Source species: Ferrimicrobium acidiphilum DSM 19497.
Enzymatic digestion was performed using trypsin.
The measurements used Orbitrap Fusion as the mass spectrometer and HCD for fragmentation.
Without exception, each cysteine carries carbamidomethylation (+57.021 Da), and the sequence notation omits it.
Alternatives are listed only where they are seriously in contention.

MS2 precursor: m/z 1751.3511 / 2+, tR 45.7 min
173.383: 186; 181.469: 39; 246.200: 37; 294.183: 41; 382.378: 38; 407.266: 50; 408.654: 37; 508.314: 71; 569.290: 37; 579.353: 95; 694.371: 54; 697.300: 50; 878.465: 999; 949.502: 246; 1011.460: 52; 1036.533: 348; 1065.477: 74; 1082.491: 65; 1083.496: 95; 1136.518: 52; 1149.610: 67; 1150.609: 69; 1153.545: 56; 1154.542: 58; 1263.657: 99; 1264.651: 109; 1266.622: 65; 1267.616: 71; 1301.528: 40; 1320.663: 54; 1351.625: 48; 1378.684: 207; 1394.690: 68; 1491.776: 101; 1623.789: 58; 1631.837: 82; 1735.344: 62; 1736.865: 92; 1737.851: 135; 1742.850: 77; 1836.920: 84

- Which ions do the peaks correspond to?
  m/z 294.183: y2
m/z 407.266: y3
m/z 508.314: y4
m/z 579.353: y5
m/z 694.371: y6
m/z 878.465: y8
m/z 949.502: y9
m/z 1036.533: y10
m/z 1149.610: y11
m/z 1263.657: y12
m/z 1378.684: y13
m/z 1491.776: y14
m/z 1736.865: y16
m/z 697.300: b6
m/z 1011.460: b9
m/z 1082.491: b10
m/z 1153.545: b11
m/z 1266.622: b12
m/z 1394.690: b13
m/z 1065.477: b10-NH3
m/z 1136.518: b11-NH3
m/z 1742.850: p-NH3²⁺
m/z 1150.609: y11+i
m/z 1154.542: b11+i
m/z 1264.651: y12+i
m/z 1267.616: b12+i

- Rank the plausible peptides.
  YFSNANSLNAALQSGQVNMIDNLSAPSDATLFK, almost certain, 99%

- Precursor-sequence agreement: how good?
  Referenced to the computed m/z of 1751.3514, the error is -0.2 ppm.

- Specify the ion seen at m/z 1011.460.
  m/z: 1011.460 | Ion: b9 | Description: the first 9 residues (YFSNANSLN), charge 1+

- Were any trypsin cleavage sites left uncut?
  It has none.

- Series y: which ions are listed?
  y2, y3, y4, y5, y6, y8, y9, y10, y11, y12, y13, y14 and y16.